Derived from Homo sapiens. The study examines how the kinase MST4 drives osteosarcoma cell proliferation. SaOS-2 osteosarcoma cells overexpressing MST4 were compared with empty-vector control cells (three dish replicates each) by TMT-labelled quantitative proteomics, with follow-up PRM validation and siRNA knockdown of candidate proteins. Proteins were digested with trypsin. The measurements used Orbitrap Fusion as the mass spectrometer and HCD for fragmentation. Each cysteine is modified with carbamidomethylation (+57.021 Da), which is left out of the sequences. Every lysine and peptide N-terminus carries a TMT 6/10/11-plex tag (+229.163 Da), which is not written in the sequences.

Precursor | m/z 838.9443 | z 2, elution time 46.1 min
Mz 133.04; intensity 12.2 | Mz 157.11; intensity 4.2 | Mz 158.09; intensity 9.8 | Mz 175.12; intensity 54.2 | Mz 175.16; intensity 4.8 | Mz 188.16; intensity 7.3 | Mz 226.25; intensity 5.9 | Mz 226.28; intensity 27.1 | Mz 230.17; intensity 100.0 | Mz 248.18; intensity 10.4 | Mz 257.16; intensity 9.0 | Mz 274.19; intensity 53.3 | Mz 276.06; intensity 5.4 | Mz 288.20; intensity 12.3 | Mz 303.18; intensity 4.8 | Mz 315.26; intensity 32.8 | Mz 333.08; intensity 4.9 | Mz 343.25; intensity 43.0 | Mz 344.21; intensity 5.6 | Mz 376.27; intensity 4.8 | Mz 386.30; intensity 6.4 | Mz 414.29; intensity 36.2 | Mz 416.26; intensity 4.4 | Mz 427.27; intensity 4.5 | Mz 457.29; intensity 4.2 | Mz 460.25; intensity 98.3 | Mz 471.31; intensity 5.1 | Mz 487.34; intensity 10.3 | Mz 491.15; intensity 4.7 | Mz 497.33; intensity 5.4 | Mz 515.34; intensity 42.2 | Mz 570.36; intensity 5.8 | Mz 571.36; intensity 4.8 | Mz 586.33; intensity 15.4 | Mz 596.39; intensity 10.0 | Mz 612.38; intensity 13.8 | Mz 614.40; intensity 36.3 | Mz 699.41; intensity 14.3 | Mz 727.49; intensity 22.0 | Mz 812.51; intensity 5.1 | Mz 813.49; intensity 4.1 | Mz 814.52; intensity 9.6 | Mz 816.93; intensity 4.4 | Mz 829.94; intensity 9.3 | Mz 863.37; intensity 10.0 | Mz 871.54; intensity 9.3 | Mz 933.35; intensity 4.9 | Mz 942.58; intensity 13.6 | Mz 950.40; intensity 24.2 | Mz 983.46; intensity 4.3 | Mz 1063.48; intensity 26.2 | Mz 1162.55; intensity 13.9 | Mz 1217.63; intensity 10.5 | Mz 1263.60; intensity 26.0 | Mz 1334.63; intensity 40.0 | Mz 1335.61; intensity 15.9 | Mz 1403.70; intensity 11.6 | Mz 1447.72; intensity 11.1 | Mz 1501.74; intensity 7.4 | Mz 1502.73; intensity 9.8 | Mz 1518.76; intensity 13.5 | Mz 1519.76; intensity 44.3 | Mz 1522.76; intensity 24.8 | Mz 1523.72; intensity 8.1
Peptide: LATVLSGACDGEVR
Match probability: 0.99
Modifications: only the fixed ones | Elemental formula: C67[13C]4H122N19[15N]O24S | Calculated mass: 1675.8766 Da | Precursor error: -1.5 ppm | Share of listed intensity explained: 72% | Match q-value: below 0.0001 | Protein match: DDB1- and CUL4-associated factor 13 (DCAF13, Q9NV06) | Protein positions: 79-92 | Species: Homo sapiens
Ion assignments:
133.04 → imm C(cam)
157.11 → y1-H2O
158.09 → y1-NH3
175.12 → y1
230.17 → tag ion
257.16 → y2-NH3
274.19 → y2
276.06 → internal CD
315.26 → a1
333.08 → internal CDG
343.25 → b1
386.30 → a2
414.29 → b2
460.25 → y4
487.34 → a3
497.33 → b3-H2O
515.34 → b3
596.39 → b4-H2O
614.40 → b4
727.49 → b5
814.52 → b6
829.94 → precursor-H2O²⁺
863.37 → y8
871.54 → b7
942.58 → b8
950.40 → y9
1063.48 → y10
1162.55 → y11
1217.63 → b10
1263.60 → y12
1334.63 → y13
1403.70 → b12